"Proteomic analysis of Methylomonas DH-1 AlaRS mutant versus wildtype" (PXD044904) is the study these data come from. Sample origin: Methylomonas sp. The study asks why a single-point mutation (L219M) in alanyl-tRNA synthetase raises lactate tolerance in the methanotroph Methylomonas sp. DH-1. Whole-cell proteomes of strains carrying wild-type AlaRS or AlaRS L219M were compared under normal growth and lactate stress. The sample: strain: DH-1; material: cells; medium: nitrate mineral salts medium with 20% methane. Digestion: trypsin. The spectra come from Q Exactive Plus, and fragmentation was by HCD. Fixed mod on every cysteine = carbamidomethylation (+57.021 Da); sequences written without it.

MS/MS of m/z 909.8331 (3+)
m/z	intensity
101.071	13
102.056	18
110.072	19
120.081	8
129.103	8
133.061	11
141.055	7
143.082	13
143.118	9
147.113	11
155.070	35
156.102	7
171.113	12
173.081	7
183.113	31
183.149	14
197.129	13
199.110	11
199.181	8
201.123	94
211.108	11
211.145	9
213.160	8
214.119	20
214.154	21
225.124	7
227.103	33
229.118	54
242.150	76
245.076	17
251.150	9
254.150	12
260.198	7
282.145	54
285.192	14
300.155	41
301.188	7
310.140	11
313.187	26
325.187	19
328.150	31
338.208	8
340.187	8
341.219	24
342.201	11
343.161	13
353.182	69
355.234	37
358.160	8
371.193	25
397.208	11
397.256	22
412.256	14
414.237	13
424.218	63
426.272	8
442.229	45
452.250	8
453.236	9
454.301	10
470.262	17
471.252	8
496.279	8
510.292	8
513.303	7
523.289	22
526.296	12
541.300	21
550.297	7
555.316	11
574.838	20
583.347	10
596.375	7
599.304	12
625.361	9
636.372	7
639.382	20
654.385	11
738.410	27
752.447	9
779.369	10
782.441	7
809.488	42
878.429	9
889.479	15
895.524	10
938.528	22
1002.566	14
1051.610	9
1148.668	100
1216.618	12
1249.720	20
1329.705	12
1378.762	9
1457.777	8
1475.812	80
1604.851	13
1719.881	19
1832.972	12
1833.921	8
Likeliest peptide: EVAAAVLQLLDEPETPLEGLLEHIK
Assignment confidence: 0.99
Theoretical neutral mass: 2726.4742 Da
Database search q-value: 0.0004
Neutral mass: 2726.477 Da
Order not shown by the fragments: E1-V2, G19-L20
Ion assignments:
* 101.071 = Imm-Q
* 102.056 = a1
* 110.072 = Imm-H
* 129.103 = y1-H2O
* 143.082 = int. AA
* 143.118 = int. VA-CO
* 147.113 = y1
* 171.113 = int. VA
* 183.149 = int. PL-CO
* 199.110 = int. TP
* 201.123 = a2
* 211.108 = b2-H2O
* 211.145 = int. PL
* 213.160 = int. VL
* 214.119 = int. AAA
* 214.154 = int. LQ-CO
* 227.103 = int. EP
* 229.118 = b2
* 242.150 = int. LQ
* 245.076 = int. DE
* 251.150 = int. HI
* 260.198 = y2
* 282.145 = b3-H2O
* 300.155 = b3
* 310.140 = int. PET-H2O
* 313.187 = int. VAAA
* 328.150 = int. PET
* 340.187 = int. PLE
* 341.219 = int. VLQ
* 342.201 = int. LLD
* 353.182 = b4-H2O
* 355.234 = int. LQL
* 358.160 = int. LDE
* 371.193 = b4
* 397.208 = int. PLEG
* 397.256 = y3
* 412.256 = int. AVLQ
* 414.237 = a5
* 424.218 = b5-H2O
* 442.229 = b5
* 454.301 = int. VLQL
* 470.262 = int. QLLD
* 510.292 = int. PLEGL
* 513.303 = a6
* 523.289 = b6-H2O
* 526.296 = y4
* 541.300 = b6
* 574.838 = y10++
* 625.361 = y11++
* 636.372 = b7-H2O
* 639.382 = y5
* 654.385 = b7
* 738.410 = y13++
* 782.441 = b8
* 809.488 = y7
* 895.524 = b9
* 938.528 = y8
* 1051.610 = y9
* 1148.668 = y10
* 1249.720 = y11
* 1378.762 = y12
* 1475.812 = y13
* 1604.851 = y14
* 1719.881 = y15
* 1832.972 = y16